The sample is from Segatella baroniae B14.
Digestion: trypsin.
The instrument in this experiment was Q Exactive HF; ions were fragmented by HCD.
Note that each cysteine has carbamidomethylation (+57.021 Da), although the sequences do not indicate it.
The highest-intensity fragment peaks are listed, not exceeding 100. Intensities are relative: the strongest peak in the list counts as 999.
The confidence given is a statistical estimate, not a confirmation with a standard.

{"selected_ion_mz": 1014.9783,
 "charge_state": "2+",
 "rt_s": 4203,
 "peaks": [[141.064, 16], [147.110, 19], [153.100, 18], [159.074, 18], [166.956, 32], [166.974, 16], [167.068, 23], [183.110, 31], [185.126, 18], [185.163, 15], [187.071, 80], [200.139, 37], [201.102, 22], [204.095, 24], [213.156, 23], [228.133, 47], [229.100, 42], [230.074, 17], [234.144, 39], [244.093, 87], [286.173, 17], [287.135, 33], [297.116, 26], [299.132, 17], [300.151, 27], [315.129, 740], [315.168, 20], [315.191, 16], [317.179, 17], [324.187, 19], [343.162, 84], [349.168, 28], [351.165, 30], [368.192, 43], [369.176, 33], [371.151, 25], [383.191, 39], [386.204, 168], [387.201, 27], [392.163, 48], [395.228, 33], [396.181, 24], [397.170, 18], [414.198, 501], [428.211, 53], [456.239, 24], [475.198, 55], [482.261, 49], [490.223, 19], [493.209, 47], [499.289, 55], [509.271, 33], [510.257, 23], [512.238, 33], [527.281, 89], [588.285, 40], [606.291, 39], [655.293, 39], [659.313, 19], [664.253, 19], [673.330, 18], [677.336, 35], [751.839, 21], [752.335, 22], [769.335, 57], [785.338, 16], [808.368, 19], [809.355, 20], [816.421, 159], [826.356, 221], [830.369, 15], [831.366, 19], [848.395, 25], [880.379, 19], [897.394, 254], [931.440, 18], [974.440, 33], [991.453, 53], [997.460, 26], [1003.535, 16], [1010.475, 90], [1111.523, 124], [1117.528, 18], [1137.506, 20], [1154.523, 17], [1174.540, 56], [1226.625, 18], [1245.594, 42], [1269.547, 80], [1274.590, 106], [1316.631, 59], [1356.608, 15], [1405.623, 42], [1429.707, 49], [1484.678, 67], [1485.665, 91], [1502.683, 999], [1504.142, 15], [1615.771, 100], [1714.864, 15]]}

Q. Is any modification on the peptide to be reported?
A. Yes, this peptide carries methylation on E14.

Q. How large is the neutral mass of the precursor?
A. That works out to 2027.942 Da: (m/z − 1.00728) × 2.

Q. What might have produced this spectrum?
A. ADQVIPMYTIAGNE(me)YDSK
Chance of being right: 90%

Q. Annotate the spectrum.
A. 147.110 y1, 159.074 a2, 187.071 b2, 200.139 int. QV-CO, 228.133 int. QV, 229.100 int. PM, 234.144 y2, 244.093 int. DQ, 287.135 a3, 297.116 b3-H2O, 315.129 b3, 343.162 int. DQV, 349.168 y3, 386.204 a4, 392.163 int. PMY, 397.170 b4-NH3, 414.198 b4, 493.209 int. PMYT, 499.289 a5, 509.271 b5-H2O, 510.257 b5-NH3, 512.238 y4, 527.281 b5, 606.291 int. PMYTI, 655.293 y5, 677.336 int. PMYTIA, 751.839 y13++, 752.335 y13++ iso1, 769.335 y6, 826.356 y7, 897.394 y8, 1010.475 y9, 1111.523 y10, 1274.590 y11, 1405.623 y12, 1484.678 y13-H2O, 1485.665 y13-NH3, 1502.683 y13, 1615.771 y14

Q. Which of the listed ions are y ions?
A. y1, y2, y3, y4, y5, y6, y7, y8, y9, y10, y11, y12, y13 and y14.

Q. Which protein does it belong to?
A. Outer membrane protein (PBR_0330, D8DXY1), residues 194 to 211.

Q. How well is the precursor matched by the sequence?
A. Expected m/z 1014.9828; deviation -4.4 ppm.

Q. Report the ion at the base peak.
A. m/z 1502.683 is labelled y13, which refers to the last 13 residues (PMYTIAGNEYDSK), charge 1+.